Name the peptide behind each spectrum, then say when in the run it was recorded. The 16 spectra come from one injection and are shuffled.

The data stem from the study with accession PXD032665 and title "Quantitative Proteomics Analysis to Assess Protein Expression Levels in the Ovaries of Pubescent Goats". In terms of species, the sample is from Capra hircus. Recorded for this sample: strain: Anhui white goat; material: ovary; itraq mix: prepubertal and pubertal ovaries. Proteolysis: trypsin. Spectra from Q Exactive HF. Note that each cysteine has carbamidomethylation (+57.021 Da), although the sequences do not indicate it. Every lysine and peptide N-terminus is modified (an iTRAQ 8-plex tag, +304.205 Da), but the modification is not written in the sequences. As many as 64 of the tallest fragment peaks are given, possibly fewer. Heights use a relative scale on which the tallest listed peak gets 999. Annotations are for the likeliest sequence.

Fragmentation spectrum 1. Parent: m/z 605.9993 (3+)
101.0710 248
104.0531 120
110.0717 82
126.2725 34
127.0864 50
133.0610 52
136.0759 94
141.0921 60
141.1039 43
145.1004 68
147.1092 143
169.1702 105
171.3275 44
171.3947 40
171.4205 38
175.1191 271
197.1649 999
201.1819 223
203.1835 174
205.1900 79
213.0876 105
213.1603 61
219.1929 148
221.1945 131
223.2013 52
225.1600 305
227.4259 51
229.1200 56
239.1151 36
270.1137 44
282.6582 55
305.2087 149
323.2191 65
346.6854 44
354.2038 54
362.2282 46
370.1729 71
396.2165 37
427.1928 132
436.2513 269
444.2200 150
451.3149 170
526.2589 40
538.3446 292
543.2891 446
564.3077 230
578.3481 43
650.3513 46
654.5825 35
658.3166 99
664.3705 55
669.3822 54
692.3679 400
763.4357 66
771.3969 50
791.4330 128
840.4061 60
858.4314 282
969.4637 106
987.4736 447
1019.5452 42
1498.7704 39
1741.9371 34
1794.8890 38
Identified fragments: {"y1": 451.3149, "y2": 538.3446, "y3": 669.3822, "b1": 436.2513, "b2": 564.3077, "b3": 692.3679, "b4": 791.4330, "b6": 1019.5452, "a3": 664.3705, "a4": 763.4357, "imm. Q": 101.0710, "imm. M": 104.0531, "tag ion": 305.2087}
Rank 1: MQQVLDQMSK (confidence 99%)
Retention time: 45.8 min

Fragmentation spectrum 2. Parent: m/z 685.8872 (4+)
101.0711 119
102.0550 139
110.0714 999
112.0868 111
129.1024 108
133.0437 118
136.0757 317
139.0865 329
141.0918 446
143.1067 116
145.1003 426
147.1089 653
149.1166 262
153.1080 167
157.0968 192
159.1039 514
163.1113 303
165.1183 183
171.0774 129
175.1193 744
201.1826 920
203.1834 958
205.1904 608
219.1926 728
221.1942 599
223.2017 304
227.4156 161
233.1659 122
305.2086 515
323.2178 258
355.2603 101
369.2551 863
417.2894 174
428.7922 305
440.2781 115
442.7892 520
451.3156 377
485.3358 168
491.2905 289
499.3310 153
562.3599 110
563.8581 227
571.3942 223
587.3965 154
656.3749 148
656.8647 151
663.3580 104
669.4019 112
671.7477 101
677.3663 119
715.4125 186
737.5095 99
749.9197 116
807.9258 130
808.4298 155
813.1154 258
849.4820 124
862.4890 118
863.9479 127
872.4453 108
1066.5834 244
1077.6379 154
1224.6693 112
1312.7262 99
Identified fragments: {"y1": 175.1193, "y6": 1077.6379, "y8²⁺": 656.3749, "y11²⁺": 807.9258, "y12²⁺": 872.4453, "b1": 737.5095, "b1²⁺": 369.2551, "b2²⁺": 442.7892, "b3²⁺": 499.3310, "b4²⁺": 563.8581, "b7²⁺": 715.4125, "y12-NH3²⁺": 863.9479, "b8-H2O²⁺": 749.9197, "imm. E": 102.0550, "imm. R-NH3": 112.0868, "y11²⁺ isotope": 808.4298}
Rank 1: KFLESTDSFNNELKR (confidence 99%)
Retention time: 38.9 min

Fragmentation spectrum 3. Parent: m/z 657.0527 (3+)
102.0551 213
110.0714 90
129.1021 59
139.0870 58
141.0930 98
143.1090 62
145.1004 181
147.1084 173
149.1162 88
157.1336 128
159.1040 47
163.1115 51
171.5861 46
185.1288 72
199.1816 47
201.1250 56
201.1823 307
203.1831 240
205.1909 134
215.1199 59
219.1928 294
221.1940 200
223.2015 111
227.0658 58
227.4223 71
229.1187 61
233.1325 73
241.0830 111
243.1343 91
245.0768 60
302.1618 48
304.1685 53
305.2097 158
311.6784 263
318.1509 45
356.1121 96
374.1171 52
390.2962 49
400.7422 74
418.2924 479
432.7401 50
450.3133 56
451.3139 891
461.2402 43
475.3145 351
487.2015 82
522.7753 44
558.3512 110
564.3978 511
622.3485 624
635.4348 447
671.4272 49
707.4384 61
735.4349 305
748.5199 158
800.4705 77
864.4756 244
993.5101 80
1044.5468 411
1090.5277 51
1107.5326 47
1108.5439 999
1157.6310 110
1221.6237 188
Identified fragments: {"y1": 451.3139, "y2": 564.3978, "y3": 635.4348, "y4": 748.5199, "b1": 418.2924, "b2": 475.3145, "b3": 622.3485, "b4": 735.4349, "b5": 864.4756, "b6": 993.5101, "b7": 1108.5439, "b8": 1221.6237, "b3-CH4SO": 558.3512, "b5-CH4SO": 800.4705, "b7-CH4SO": 1044.5468, "b7-H2O": 1090.5277, "b8-CH4SO": 1157.6310, "a1": 390.2962, "a4": 707.4384, "int LA-CO": 157.1336, "int LA": 185.1288, "int ED-H2O": 227.0658, "int DL": 229.1187, "int LE": 243.1343, "int ED": 245.0768, "int EED": 374.1171, "int LEED": 487.2015, "imm. E": 102.0551, "tag ion": 305.2097}
Rank 1: LGM[+15.9949]LEEDLLALK (confidence 99%)
Retention time: 59.0 min

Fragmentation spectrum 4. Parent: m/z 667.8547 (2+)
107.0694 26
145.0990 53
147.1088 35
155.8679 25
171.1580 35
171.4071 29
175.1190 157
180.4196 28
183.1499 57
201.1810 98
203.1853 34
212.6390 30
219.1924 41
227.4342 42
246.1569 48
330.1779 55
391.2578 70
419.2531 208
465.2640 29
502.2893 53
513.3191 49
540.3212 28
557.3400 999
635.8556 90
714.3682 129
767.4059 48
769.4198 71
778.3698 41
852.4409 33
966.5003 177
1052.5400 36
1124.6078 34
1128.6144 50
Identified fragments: {"y1": 175.1190, "y2": 246.1569, "y5": 557.3400, "y7": 769.4198, "b1": 419.2531, "b4": 778.3698, "y3-NH3": 330.1779, "b2-CH4SO": 502.2893, "b4-CH4SO": 714.3682, "a1": 391.2578, "parent-CH4SO²⁺": 635.8556}
Rank 1: NM[+15.9949]PDPITAR (confidence 98%)
Retention time: 25.9 min

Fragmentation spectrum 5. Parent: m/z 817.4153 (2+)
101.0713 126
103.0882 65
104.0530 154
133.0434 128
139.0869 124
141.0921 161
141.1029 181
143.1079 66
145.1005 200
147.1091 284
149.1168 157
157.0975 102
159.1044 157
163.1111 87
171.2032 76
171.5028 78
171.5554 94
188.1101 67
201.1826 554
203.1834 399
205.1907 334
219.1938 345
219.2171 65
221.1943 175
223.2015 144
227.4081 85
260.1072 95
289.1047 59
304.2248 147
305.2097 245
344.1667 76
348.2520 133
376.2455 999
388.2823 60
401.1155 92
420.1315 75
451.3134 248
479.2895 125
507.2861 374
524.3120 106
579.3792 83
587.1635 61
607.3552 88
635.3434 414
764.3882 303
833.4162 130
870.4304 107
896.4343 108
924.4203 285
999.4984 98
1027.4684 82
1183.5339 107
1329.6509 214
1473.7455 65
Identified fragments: {"y1": 451.3134, "y2": 579.3792, "y5": 999.4984, "b1": 376.2455, "b2": 507.2861, "b3": 635.3434, "b4": 764.3882, "b5": 924.4203, "b7": 1183.5339, "a1": 348.2520, "a2": 479.2895, "a3": 607.3552, "imm. Q": 101.0713, "imm. M": 104.0530, "imm. C(cam)": 133.0434, "tag ion": 305.2097}
Rank 1: AMQECMQK (confidence 99%)
Retention time: 28.1 min

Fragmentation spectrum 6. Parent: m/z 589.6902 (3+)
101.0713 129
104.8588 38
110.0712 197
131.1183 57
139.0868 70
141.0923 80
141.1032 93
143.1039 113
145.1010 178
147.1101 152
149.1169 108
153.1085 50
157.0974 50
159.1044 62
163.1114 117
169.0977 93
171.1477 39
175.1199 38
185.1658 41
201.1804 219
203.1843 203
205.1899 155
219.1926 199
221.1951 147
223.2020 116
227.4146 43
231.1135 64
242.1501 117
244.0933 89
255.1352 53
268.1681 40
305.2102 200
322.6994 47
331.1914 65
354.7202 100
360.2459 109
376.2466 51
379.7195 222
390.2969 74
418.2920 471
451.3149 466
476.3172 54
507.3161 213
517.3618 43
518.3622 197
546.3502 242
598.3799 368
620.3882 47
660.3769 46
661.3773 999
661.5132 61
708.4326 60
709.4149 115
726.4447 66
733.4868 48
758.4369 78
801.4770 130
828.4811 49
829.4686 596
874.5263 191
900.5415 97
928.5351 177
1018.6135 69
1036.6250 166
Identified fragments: {"y1": 451.3149, "y2": 598.3799, "y3": 726.4447, "b1": 418.2920, "b2": 546.3502, "b3": 661.3773, "b4": 758.4369, "b5": 829.4686, "b6": 928.5351, "y3-H2O": 708.4326, "y3-NH3": 709.4149, "a1": 390.2969, "a2": 518.3622, "a5": 801.4770, "a6": 900.5415, "int PA": 169.0977, "int LQ": 242.1501, "int QD": 244.0933, "imm. Q": 101.0713, "tag ion": 305.2102}
Rank 1: LQDPAVLQFK (confidence 99%)
Retention time: 47.0 min

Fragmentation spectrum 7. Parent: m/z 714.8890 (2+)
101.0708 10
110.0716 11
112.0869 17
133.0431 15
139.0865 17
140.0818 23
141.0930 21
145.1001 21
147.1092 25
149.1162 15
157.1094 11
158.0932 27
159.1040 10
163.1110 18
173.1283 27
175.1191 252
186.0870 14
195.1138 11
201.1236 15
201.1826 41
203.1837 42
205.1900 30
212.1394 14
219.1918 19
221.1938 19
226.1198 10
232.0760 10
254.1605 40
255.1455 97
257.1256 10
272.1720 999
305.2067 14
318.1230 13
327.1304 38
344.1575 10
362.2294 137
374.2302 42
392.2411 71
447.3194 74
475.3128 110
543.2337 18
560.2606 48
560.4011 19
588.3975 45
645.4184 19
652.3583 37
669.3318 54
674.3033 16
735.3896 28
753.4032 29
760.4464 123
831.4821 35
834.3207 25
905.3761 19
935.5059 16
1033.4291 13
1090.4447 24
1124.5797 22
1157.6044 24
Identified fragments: {"y1": 175.1191, "y2": 272.1720, "y6": 669.3318, "b1": 362.2294, "b2": 475.3128, "b3": 588.3975, "b4": 645.4184, "b5": 760.4464, "b6": 831.4821, "b9": 1157.6044, "y1-NH3": 158.0932, "y2-H2O": 254.1605, "y2-NH3": 255.1455, "a2": 447.3194, "a3": 560.4011, "int PND": 327.1304, "imm. R-NH3": 112.0869}
Rank 1: GLLGDAPNDPR (confidence 99%)
Likely interfering peptide: SPYTVTVGQACNPGACR (3+, m/z 714.68): y5 560.2606, b3 652.3583, y6 674.3033, b4 753.4032, y9 1033.4291, y10 1090.4447
Retention time: 33.6 min

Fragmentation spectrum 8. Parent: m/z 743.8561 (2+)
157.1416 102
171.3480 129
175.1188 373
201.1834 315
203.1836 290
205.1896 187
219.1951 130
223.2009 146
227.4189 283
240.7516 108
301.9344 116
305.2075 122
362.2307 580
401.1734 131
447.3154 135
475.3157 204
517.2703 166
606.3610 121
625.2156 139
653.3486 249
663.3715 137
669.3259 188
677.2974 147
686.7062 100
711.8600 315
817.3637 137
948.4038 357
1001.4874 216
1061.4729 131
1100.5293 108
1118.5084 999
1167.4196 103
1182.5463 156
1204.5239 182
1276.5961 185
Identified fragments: {"y1": 175.1188, "y4": 517.2703, "y5": 677.2974, "b1": 362.2307, "b2": 475.3157, "b3": 606.3610, "b4": 663.3715, "y3-NH3": 401.1734, "y7-CH4SO": 817.3637, "y8-CH4SO": 948.4038, "a2": 447.3154, "parent-CH4SO²⁺": 711.8600}
Rank 1: GLMGM[+15.9949]CVNER (confidence 98%)
Retention time: 30.2 min

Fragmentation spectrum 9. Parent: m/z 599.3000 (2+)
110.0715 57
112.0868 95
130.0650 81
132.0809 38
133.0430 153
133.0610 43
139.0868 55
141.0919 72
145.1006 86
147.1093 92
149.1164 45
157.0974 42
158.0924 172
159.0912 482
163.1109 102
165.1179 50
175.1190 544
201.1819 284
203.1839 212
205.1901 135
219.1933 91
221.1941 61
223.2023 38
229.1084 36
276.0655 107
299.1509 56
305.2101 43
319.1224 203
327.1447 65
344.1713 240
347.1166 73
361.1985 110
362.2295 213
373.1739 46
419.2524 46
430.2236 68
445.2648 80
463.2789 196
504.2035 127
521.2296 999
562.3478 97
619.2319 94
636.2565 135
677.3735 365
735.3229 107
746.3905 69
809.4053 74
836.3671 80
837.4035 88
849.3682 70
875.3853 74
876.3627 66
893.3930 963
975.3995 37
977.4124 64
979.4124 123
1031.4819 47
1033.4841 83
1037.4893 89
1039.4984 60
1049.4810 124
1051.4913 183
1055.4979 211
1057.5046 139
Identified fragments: {"y1": 175.1190, "y2": 361.1985, "y3": 521.2296, "y4": 636.2565, "y5": 735.3229, "y6": 836.3671, "b1": 362.2295, "b2": 463.2789, "b3": 562.3478, "b4": 677.3735, "b5": 837.4035, "y1-NH3": 158.0924, "y2-NH3": 344.1713, "y3-NH3": 504.2035, "y4-NH3": 619.2319, "b2-H2O": 445.2648, "a5": 809.4053, "int DC": 276.0655, "int CW-CO": 319.1224, "int CW": 347.1166, "imm. R-NH3": 112.0868, "imm. C(cam)": 133.0430, "imm. W": 159.0912, "tag ion": 305.2101}
Rank 1: GTVDCWR (confidence 99%)
Retention time: 28.9 min

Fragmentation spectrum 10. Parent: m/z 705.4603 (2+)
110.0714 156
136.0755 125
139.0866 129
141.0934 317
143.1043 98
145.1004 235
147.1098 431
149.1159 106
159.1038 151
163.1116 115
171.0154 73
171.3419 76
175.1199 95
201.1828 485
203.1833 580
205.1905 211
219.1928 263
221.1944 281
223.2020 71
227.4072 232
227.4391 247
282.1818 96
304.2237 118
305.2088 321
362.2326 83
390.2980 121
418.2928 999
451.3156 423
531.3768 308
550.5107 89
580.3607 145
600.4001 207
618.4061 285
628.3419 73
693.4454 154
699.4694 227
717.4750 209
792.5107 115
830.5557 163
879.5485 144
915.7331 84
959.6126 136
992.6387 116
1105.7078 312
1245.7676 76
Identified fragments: {"y1": 451.3156, "y2": 580.3607, "y3": 693.4454, "y4": 792.5107, "y5": 879.5485, "y6": 992.6387, "b1": 418.2928, "b2": 531.3768, "b3": 618.4061, "b4": 717.4750, "b5": 830.5557, "b6": 959.6126, "b3-H2O": 600.4001, "b4-H2O": 699.4694, "a1": 390.2980, "tag ion": 305.2088}
Rank 1: LLSVIEK (confidence 99%)
Retention time: 51.8 min

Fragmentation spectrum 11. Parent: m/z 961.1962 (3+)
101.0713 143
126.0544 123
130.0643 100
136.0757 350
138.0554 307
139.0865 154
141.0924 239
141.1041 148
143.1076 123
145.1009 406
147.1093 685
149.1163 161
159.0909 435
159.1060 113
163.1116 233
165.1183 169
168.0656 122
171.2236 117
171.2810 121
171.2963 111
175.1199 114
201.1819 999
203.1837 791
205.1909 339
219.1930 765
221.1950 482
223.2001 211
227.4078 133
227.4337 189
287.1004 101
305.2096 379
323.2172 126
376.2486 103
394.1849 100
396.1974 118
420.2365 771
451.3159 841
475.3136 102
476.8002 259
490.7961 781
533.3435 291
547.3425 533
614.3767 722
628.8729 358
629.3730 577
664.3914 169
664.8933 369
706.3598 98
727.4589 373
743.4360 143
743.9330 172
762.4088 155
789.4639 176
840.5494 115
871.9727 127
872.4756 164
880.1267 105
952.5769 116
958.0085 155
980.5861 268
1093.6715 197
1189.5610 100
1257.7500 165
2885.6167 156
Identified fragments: {"y1": 451.3159, "y2": 614.3767, "y3": 727.4589, "y4": 840.5494, "b1": 420.2365, "b3": 980.5861, "b3²⁺": 490.7961, "b4": 1093.6715, "b4²⁺": 547.3425, "b5²⁺": 628.8729, "b6²⁺": 664.3914, "b9²⁺": 871.9727, "imm. Q": 101.0713, "imm. Y": 136.0757, "imm. W": 159.0909, "tag ion": 305.2096, "b9²⁺ isotope": 872.4756}
Rank 1: DKQLYAWNDGNQIIYK (confidence 99%)
Retention time: 42.8 min

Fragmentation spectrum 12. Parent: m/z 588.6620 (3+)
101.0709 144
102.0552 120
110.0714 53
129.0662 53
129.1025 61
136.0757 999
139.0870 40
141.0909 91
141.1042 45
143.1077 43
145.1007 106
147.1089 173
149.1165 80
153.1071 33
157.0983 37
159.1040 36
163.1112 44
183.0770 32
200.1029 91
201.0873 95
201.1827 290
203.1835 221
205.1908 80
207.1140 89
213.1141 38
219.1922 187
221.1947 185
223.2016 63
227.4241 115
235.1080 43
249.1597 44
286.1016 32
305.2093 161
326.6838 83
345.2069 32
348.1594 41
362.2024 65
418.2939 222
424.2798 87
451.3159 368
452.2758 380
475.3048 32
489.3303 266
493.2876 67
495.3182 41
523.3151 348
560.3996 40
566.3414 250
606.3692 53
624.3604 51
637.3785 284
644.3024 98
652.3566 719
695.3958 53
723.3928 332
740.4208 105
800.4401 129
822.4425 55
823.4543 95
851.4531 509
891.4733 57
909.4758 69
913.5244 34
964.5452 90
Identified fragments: {"y1": 451.3159, "y2": 566.3414, "y3": 637.3785, "y4": 800.4401, "y5": 913.5244, "b1": 452.2758, "b2": 523.3151, "b3": 652.3566, "b4": 723.3928, "b5": 851.4531, "a1": 424.2798, "a2": 495.3182, "a3": 624.3604, "a4": 695.3958, "a5": 823.4543, "int AE-H2O": 183.0770, "int AQ": 200.1029, "int AE": 201.0873, "int YA": 235.1080, "imm. Q": 101.0709, "imm. E": 102.0552, "imm. Y": 136.0757, "tag ion": 305.2093}
Rank 1: FAEAQLYADK (confidence 99%)
Retention time: 42.0 min

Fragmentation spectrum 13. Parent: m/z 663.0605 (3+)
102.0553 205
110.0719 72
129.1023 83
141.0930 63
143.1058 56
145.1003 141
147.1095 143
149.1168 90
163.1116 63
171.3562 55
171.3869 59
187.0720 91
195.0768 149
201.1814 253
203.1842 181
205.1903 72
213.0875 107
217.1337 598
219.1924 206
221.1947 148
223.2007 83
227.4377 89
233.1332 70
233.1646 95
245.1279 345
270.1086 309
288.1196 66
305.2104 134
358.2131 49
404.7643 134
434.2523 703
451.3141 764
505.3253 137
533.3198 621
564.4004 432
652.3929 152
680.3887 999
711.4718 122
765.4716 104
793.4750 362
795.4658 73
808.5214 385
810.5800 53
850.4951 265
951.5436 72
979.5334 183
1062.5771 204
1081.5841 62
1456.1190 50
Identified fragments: {"y1": 451.3141, "y2": 564.4004, "y3": 711.4718, "y4": 808.5214, "y4²⁺": 404.7643, "b1": 434.2523, "b2": 533.3198, "b3": 680.3887, "b4": 793.4750, "b5": 850.4951, "b6": 979.5334, "b7-H2O": 1062.5771, "a2": 505.3253, "a3": 652.3929, "a6": 951.5436, "int GE": 187.0720, "int PF-CO": 217.1337, "int PF": 245.1279, "int GET-H2O": 270.1086, "int GET": 288.1196, "int PFI": 358.2131, "imm. E": 102.0553, "tag ion": 305.2104}
Rank 1: EVFLGETVPFIK (confidence 99%)
Retention time: 55.9 min

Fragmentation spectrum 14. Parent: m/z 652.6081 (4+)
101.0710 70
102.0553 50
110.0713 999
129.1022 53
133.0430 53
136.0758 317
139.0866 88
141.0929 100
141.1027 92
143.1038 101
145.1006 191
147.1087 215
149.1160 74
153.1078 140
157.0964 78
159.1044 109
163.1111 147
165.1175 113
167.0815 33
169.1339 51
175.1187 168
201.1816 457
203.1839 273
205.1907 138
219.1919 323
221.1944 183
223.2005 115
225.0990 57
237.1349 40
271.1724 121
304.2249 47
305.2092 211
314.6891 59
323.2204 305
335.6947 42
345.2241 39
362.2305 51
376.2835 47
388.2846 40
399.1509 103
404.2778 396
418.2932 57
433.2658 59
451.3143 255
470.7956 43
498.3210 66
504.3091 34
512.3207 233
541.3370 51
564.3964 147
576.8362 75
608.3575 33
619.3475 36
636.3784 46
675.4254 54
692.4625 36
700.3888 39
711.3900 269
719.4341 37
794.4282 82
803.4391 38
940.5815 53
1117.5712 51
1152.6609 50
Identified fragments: {"y1": 451.3143, "y2": 564.3964, "y3": 692.4625, "b1": 362.2305, "b2": 433.2658, "b3": 504.3091, "b5²⁺": 512.3207, "b9²⁺": 711.3900, "b11²⁺": 803.4391, "y3-NH3": 675.4254, "b11-H2O²⁺": 794.4282, "imm. Q": 101.0710, "imm. Y": 136.0758, "tag ion": 305.2092}
Rank 1: GAASKPADDPSM[+15.9949]YQLK (confidence 99%)
Retention time: 31.1 min

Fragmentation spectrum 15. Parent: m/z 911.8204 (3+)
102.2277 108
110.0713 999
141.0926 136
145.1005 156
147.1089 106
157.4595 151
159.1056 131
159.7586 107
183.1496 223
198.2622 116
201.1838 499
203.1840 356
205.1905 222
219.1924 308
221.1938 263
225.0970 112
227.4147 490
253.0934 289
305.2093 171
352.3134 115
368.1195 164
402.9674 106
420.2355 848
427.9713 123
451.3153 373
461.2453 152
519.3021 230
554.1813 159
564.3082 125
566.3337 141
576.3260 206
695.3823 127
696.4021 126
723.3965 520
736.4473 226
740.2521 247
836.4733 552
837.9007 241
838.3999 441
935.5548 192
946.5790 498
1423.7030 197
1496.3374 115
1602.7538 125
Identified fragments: {"y1": 451.3153, "y2": 566.3337, "y4": 736.4473, "y6": 946.5790, "b1": 420.2355, "b2": 519.3021, "b3": 576.3260, "b4": 723.3965, "b5": 836.4733, "b6": 935.5548, "b13²⁺": 837.9007, "int DH-CO": 225.0970, "int DH": 253.0934, "int DHD": 368.1195, "imm. H": 110.0713, "tag ion": 305.2093, "b13²⁺ isotope": 838.3999}
Rank 1: DVGFIVGEGEDHDIPIGIDK (confidence 99%)
Retention time: 50.3 min

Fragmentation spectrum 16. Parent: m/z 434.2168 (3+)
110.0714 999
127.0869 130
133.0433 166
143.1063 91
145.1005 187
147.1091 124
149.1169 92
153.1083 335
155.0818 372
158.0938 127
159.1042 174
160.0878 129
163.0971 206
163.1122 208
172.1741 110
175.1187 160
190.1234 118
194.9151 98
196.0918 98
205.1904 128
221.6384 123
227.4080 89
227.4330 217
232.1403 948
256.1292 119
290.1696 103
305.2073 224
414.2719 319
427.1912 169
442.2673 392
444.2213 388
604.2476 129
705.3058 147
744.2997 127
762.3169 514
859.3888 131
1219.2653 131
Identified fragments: {"y1": 175.1187, "y2": 232.1403, "y4": 444.2213, "y5": 604.2476, "y6": 705.3058, "y7": 762.3169, "y8": 859.3888, "b1": 442.2673, "b1²⁺": 221.6384, "y1-NH3": 158.0938, "y4-NH3": 427.1912, "y7-H2O": 744.2997, "a1": 414.2719, "int PG-CO": 127.0869, "int PG": 155.0818, "int PGT": 256.1292, "imm. H": 110.0714, "imm. C(cam)": 133.0433}
Rank 1: HPGTCPDGR (confidence 99%)
Retention time: 14.6 min